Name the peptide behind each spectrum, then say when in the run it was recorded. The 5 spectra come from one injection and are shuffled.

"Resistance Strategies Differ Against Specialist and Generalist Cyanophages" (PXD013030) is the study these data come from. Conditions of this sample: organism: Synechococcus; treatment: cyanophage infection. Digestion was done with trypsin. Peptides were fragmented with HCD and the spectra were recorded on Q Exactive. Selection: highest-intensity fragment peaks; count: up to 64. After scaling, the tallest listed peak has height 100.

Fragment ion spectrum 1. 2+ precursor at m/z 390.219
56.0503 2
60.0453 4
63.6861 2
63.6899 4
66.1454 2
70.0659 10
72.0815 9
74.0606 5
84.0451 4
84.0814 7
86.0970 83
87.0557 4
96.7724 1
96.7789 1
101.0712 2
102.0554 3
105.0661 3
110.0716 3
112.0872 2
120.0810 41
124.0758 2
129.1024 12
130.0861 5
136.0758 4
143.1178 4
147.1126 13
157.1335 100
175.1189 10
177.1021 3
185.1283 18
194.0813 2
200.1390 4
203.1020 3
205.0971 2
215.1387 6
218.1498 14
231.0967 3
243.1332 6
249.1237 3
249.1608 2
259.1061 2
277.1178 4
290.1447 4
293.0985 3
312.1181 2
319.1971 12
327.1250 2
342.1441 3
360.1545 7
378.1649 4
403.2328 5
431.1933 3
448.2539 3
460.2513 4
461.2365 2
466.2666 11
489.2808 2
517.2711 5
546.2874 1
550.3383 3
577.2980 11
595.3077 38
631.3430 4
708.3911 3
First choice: AIEFTAK (0.99)
Matched peaks: 157.13 is a2; 86.10 is imm(L/I); 120.08 is imm(F); 595.31 is y5; 185.13 is b2; 218.15 is y2; 147.11 is y1; 129.10 is y1-H2O; 319.20 is y3; 466.27 is y4; 577.30 is y5-H2O; 84.08 is imm(K-NH3); 360.15 is internal-EFT-H2O; 243.13 is internal-IE; 215.14 is internal-IE-CO; 74.06 is imm(T); 130.09 is y1-NH3; 200.14 is y2-H2O; 277.12 is internal-EF; 84.05 is imm(E-H2O); 378.16 is internal-EFT; 249.12 is internal-FT; 708.39 is y6; 102.06 is imm(E); 448.25 is y4-H2O; 461.24 is b4; 259.11 is internal-EF-H2O
Elution time: 83.7 minutes

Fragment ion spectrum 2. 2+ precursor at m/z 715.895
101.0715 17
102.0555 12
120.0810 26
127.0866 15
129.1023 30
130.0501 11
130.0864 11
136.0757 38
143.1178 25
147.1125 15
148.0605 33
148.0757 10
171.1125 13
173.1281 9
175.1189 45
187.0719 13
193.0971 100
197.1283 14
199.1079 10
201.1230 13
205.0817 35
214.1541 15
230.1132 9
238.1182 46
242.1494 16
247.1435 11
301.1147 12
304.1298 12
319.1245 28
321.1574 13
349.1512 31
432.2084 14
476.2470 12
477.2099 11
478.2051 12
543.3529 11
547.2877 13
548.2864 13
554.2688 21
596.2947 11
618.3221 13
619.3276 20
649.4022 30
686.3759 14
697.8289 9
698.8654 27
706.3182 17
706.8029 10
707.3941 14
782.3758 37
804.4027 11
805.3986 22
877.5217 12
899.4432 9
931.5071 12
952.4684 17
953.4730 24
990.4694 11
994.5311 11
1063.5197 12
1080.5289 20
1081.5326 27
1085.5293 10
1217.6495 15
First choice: (cam)-RPQDLDVIVYR (0.85)
Matched peaks: 175.12 is y1; 136.08 is imm(Y); 782.38 is b6; 649.40 is y5; 554.27 is b4; 101.07 is imm(Q); 1217.65 is y10; 321.16 is y2-NH3; 877.52 is y7; 994.53 is b8
Elution time: 123.1 minutes

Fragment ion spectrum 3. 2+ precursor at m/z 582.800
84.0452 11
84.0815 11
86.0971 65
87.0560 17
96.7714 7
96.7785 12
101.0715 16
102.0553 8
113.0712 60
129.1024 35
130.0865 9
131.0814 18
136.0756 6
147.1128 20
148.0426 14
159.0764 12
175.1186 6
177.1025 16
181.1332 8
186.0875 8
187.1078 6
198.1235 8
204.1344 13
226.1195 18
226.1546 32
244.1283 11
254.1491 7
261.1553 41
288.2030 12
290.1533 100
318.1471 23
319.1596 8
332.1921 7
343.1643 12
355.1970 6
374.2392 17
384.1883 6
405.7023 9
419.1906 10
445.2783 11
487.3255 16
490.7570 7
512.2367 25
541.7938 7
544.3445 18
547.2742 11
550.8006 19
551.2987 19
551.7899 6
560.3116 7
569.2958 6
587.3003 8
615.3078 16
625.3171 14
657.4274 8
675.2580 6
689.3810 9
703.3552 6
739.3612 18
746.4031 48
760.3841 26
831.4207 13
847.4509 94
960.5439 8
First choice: (cam)-M(ox)LTGSDLLNK (0.85)
Matched peaks: 290.15 is a2; 847.45 is y8; 86.10 is imm(L/I); 746.40 is y7; 261.16 is y2; 129.10 is y1-H2O; 318.15 is b2; 147.11 is y1; 550.80 is p-CH4SO 2+; 551.30 is p-CH4SO 2+ 13C; 131.08 is internal-TG-CO; 374.24 is y3; 87.06 is imm(N); 487.33 is y4; 159.08 is internal-TG; 244.13 is y2-NH3; 84.08 is imm(K-NH3); 419.19 is b3; 689.38 is y6; 130.09 is y1-NH3; 960.54 is y9; 254.15 is b2-CH4SO; 355.20 is b3-CH4SO
Elution time: 109.4 minutes

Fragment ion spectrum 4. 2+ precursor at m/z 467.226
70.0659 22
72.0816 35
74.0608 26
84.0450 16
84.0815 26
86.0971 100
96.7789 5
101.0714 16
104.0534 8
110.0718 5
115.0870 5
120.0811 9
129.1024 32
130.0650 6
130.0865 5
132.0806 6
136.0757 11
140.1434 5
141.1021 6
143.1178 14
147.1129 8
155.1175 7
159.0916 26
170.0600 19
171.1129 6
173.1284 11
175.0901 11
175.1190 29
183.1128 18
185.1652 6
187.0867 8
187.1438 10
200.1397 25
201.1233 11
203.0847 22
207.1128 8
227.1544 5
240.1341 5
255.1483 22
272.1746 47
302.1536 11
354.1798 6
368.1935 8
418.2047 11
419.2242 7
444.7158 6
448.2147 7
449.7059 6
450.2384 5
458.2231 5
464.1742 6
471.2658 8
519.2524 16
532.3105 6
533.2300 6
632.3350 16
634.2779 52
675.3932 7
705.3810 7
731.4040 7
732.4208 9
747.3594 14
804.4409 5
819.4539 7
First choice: WITDNER (0.99)
Matched peaks: 86.10 is imm(L/I); 634.28 is y5; 272.17 is a2; 175.12 is y1; 74.06 is imm(T); 159.09 is imm(W); 84.05 is imm(E-H2O); 747.36 is y6; 418.20 is y3; 533.23 is y4; 458.22 is p-H2O 2+
Elution time: 76.9 minutes

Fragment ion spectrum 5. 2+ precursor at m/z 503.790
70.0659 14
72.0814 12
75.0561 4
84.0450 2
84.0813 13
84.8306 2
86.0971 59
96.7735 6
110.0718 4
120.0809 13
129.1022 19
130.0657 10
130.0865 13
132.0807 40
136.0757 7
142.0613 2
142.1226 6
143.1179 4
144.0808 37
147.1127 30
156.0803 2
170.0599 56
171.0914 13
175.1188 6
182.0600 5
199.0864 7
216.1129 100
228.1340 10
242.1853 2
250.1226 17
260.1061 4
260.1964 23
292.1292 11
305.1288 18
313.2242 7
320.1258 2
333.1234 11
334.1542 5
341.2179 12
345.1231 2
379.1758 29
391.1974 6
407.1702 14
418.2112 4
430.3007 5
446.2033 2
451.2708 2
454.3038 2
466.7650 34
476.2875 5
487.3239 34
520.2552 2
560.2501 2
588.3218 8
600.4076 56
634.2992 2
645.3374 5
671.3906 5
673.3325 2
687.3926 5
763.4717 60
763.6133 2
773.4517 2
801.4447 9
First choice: (cam)-WYIGGILK (0.90)
Matched peaks: 216.11 is a1; 763.47 is y7; 86.10 is imm(L/I); 600.41 is y6; 487.32 is y5; 147.11 is y1; 379.18 is a2; 260.20 is y2; 129.10 is y1-H2O; 407.17 is b2; 130.09 is y1-NH3; 84.08 is imm(K-NH3); 341.22 is internal-IGGI; 228.13 is internal-IGG; 136.08 is imm(Y); 391.20 is internal-YIGG; 430.30 is y4; 634.30 is b5; 242.19 is y2-H2O; 520.26 is b3
Elution time: 174.8 minutes